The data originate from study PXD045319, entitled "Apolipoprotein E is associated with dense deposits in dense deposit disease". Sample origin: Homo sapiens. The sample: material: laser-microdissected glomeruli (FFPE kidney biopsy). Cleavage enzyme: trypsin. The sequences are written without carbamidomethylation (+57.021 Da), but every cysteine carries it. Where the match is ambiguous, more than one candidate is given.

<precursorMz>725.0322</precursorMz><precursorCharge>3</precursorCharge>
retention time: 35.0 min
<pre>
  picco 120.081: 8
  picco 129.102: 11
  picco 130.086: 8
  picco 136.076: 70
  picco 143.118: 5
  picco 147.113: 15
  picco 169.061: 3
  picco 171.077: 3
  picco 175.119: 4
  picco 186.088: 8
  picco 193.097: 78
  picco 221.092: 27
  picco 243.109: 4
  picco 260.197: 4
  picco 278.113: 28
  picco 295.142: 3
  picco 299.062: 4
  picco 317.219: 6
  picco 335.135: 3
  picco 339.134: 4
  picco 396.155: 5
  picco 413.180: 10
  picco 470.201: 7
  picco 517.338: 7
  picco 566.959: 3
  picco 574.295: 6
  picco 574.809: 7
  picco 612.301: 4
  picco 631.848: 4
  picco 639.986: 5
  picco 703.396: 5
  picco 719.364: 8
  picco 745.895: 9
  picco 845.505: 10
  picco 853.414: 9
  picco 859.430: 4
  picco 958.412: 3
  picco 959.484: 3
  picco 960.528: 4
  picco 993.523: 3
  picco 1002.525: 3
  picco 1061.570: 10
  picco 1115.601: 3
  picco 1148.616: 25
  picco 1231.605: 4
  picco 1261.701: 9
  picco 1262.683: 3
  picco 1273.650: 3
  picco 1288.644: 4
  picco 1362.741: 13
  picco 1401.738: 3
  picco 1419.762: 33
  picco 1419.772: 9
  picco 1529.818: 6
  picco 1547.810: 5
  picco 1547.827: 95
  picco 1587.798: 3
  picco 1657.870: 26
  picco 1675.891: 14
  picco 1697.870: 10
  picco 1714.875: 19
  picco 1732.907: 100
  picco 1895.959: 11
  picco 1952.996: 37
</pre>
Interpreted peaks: 147.113: y1, 260.197: y2, 317.219: y3, 517.338: y5, 703.396: y7, 845.505: y8, 960.528: y9, 1061.570: y10, 1148.616: y11, 574.809: y11^2+, 1261.701: y12, 1362.741: y13, 1419.772: y14, 745.895: y15^2+, 1547.827: y16, 1675.891: y17, 1732.907: y18, 1895.959: y19, 1952.996: y20, 221.092: b2, 278.113: b3, 129.102: y1-H2O, 130.086: y1-NH3, 1401.738: y14-H2O, 1529.818: y16-H2O, 1657.870: y17-H2O, 1714.875: y18-H2O, 193.097: a2, 719.364: p-NH3^3+, 186.088: int. GQ, 243.109: int. GQG, 136.076: Y immonium
Top candidate: GYGYGQGAGTLSTDK(me)GESLGIK (prob. 90%)
PTMs: methylation on K15; Formula: C94H149N25O34; Theoretical neutral mass: 2172.0699 Da; Explained intensity: 80%; Bond coverage: 18 of 21; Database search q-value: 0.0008; From protein: Cysteine and glycine-rich protein 1 (CSRP1, P21291); Protein positions: 70-91; Organism: Homo sapiens; Neutral mass: 2172.075 Da